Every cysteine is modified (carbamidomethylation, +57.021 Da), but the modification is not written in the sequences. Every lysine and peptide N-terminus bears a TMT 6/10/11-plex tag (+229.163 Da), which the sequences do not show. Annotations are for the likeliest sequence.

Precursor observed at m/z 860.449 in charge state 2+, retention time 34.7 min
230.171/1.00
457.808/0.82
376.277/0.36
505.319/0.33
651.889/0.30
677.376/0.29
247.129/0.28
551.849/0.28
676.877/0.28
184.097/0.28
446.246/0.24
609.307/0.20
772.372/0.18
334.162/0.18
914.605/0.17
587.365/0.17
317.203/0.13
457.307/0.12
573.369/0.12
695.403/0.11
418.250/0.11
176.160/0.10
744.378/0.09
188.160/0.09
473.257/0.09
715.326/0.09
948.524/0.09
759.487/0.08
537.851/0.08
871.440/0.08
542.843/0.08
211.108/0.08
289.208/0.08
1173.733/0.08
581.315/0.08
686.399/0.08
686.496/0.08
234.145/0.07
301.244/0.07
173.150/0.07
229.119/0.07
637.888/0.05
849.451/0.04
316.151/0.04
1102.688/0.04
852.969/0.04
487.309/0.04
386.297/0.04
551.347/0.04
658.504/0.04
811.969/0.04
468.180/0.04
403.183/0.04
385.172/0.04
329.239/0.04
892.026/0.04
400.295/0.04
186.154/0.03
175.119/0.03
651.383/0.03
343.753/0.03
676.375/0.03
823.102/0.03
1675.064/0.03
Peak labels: y1 +K (376.28) | y2 +E (505.32) | y6 (849.45) | y7 +V (948.52) | b1 +S (317.20) | b2 +E (446.25) | b3 +Y (609.31) | b4 +Y (772.37) | b5 +V (871.44) | y2-H2O (487.31) | a1 (289.21) | a2 (418.25) | a3 (581.32) | a4 (744.38) | tag ion (230.17)
Top hit: SEYYVTAGDEK
ID confidence: almost certain, 99%
Other candidates: nothing close
Formula: C71[13C]8H120N14[15N]2O26
Theoretical neutral mass: 1718.8769 Da
Intensity explained: 36%
Species: Mus musculus
Neutral mass: 1718.883 Da
Residues the ladder does not order: T6-D9

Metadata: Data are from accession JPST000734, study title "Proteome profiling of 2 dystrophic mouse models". Taxonomy: Mus musculus. Sample conditions: strain: C57BL/6 background; material: tibialis anterior muscle; health: mixed: healthy and Duchenne muscular dystrophy models; time: 80 weeks of age; multiplexed genotypes: wild type, mdx, mdx52 (3 mice each); fraction: IEF fraction 27. Protease for the digest: trypsin. MS2 spectra: HCD, acquired on Q Exactive.